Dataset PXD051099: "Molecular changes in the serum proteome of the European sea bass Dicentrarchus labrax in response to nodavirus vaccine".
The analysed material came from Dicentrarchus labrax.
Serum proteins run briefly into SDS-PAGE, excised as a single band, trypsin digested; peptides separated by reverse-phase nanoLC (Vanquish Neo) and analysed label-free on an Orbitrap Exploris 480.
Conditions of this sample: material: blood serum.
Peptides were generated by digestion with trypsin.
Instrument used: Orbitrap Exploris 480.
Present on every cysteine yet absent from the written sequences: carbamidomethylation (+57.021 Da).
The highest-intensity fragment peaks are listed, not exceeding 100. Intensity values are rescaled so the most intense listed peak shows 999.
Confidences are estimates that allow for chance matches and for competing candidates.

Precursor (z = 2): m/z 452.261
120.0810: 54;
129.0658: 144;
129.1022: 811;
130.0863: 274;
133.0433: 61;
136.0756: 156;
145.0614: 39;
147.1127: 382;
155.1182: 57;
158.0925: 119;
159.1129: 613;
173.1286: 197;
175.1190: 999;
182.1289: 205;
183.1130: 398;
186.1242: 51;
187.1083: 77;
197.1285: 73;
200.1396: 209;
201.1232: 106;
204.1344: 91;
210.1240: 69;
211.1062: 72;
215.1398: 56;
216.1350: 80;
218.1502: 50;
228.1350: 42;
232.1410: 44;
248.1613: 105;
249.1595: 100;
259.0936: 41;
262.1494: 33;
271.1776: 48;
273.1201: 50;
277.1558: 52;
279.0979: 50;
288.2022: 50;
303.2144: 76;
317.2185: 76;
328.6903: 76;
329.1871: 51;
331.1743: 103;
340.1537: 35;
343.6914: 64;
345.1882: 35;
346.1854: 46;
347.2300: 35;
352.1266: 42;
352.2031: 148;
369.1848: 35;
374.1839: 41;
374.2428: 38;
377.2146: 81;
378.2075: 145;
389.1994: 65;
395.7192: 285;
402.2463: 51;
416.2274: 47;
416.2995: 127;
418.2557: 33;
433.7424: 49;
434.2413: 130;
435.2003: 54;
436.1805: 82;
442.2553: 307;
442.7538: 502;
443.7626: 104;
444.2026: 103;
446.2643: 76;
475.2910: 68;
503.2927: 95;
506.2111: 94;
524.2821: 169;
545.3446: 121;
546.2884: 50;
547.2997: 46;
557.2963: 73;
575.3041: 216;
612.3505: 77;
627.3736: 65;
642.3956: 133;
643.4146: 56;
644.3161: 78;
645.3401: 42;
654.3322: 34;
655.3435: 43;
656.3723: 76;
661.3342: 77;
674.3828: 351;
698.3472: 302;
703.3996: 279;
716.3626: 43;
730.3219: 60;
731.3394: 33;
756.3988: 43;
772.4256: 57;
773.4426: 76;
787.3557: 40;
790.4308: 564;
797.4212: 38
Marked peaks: 147.1127 (y1), 317.2185 (y3), 446.2643 (y4), 575.3041 (y5), 703.3996 (y6), 352.2031 (y6++), 790.4308 (y7), 395.7192 (y7++), 201.1232 (b2), 129.1022 (y1-H2O), 130.0863 (y1-NH3), 557.2963 (y5-H2O), 343.6914 (y6-NH3++), 772.4256 (y7-H2O), 183.1130 (b2-H2O), 173.1286 (a2)
Top hit: LSKEEGLK (prob. 98%)
Theoretical neutral mass: 902.5073 Da
Bonds covered: 6 of 7
Source protein: Serpin peptidase inhibitor, clade A (alpha-1 antiproteinase, antitrypsin), member 10b (serpina10b, A0A8C4EM21)
Protein positions: 355-362
Protein's organism: Dicentrarchus labrax
Order not shown by the fragments: G6-L7